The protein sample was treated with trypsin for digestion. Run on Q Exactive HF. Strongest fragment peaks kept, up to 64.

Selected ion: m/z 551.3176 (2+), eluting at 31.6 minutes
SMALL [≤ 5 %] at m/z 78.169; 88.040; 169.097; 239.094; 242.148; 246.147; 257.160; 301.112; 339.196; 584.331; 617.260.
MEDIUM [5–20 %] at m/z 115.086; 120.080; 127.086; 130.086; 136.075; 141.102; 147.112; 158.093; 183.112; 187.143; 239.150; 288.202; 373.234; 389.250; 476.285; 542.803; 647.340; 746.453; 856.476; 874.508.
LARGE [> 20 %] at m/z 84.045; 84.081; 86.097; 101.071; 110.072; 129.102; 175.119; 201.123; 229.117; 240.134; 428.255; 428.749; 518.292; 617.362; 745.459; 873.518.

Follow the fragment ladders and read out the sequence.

Precursor at m/z 551.3176 and 2+, hence neutral mass 1100.621 Da.

y ions read from the C-terminal end; the starting point is water plus a proton (19.018):
y1 175.119: +156.101 = R
y2 288.202: +113.083 = L/I
y3 389.250: +101.048 = T
y4 518.292: +129.042 = E
y5 617.362: +99.070 = V
y6 745.459: +128.097 = K
y7 873.518: +128.059 = Q
From the last y ion to the intact peptide (MH+): 228.11 = tentatively D + L/I, or E + V, or M + P, order unknown

b ladder, starting at 1.007 for a proton, read from the N-terminus:
b2 229.117: +228.110 = tentatively D + L/I, or E + V, or M + P, order unknown
b? 584.331: +355.214 = an unassigned stretch

Sequence with mass gaps: [gap 228.110]QKVETLR. Mass does not tell L from I, so L stands for either.

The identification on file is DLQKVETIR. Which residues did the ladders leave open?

228.110: DL, 228.111 by calculation
The whole peptide comes to 1100.619 Da, against 1100.621 measured.

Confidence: very high
Assignments: 201.123 a2, 617.362 y5, 86.097 immonium L/I, 745.459 y6, 84.081 immonium K-NH3, 101.071 immonium Q, 175.119 y1, 518.292 y4, 873.518 y7, 428.749 y7-NH3^2, 229.117 b2, 84.045 immonium E-H2O, 428.255 y7-H2O^2, 389.250 y3, 856.476 y7-NH3, 373.234 y6^2, 542.803 prec-NH3^2, 158.093 y1-NH3, 288.202 y2, 257.160 QK internal, 584.331 b5, 88.040 a1, 242.148 LQ internal